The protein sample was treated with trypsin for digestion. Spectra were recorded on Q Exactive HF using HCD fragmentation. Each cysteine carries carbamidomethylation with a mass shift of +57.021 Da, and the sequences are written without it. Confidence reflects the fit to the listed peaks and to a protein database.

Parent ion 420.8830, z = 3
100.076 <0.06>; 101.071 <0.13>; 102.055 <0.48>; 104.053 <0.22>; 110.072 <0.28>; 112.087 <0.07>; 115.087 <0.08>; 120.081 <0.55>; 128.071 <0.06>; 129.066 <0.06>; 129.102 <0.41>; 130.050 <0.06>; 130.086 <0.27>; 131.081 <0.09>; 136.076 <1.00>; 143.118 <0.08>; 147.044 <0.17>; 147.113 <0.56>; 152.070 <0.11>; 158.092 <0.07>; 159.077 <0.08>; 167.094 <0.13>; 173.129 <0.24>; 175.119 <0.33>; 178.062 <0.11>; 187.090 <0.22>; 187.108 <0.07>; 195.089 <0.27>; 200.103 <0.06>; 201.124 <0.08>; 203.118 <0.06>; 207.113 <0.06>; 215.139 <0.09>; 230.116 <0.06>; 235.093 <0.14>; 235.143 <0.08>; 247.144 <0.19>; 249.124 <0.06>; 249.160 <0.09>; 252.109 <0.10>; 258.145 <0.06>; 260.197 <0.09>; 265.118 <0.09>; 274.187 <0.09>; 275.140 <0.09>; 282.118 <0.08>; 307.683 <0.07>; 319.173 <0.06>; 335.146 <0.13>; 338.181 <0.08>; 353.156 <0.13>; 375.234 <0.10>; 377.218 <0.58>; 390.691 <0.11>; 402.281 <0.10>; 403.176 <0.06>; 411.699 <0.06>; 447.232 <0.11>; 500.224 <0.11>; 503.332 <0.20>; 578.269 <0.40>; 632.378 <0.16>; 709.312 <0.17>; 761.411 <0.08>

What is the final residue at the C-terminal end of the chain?
Lysine, i.e. K.

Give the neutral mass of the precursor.
Computed: 1259.627 Da. Method: (m/z − 1.00728) × 3.

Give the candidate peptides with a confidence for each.
GHSAFEETVRK, 99%

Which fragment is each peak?
y_1 at 147.113, y_3 at 402.281, y_4 at 503.332, y_5 at 632.378, y_6 at 761.411, b_2 at 195.089, b_3 at 282.118, b_4 at 353.156, b_5 at 500.224, y_1-H2O at 129.102, y_1-NH3 at 130.086, y_5-H2O(2+) at 307.683, b_4-H2O at 335.146, a_2 at 167.094, imm E at 102.055, imm H at 110.072, imm R-NH3 at 112.087, imm F at 120.081
Further peaks fit a co-eluting peptide: MMMQSGR, 2+, precursor 420.68. Ions: y_1 at 175.119, y_3 at 319.173, y_4 at 447.232, y_5 at 578.269, y_6 at 709.312